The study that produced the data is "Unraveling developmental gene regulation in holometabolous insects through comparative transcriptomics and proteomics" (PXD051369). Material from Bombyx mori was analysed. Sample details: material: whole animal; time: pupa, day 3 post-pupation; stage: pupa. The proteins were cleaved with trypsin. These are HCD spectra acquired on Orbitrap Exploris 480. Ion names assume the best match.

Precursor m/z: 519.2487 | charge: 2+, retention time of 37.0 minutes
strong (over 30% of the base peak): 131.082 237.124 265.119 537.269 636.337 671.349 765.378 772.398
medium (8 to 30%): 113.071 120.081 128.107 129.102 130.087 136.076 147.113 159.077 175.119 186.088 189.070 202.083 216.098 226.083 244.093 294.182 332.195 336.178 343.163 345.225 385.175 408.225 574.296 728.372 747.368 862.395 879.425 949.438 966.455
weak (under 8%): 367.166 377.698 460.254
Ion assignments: y1 +K (147.113), y2 +F (294.182), y3 +N (408.225), y4 +E (537.269), y5 +V (636.337), y6 +E (765.378), y7 +N (879.425), y8 +S (966.455), b2 +AS (159.077), y1-H2O (129.102), y1-NH3 (130.087), y6-H2O (747.368), y7-NH3 (862.395), y8-NH3 (949.438), a2 (131.082), internal NEV (343.163), immonium F (120.081)
Possible peptides:
1) ASNEVENFK | 99%
Precursor mass error: +0.3 ppm | Explained intensity: 44% | Backbone bonds with an ion: 8 of 8 | Taxon: Bombyx mori
Looks chimeric with: TYTPNDVAR [z=2] - y1 (175.119), b2 (265.119), y3 (345.225), y4 (460.254), y5 (574.296), y6 (671.349), y7 (772.398)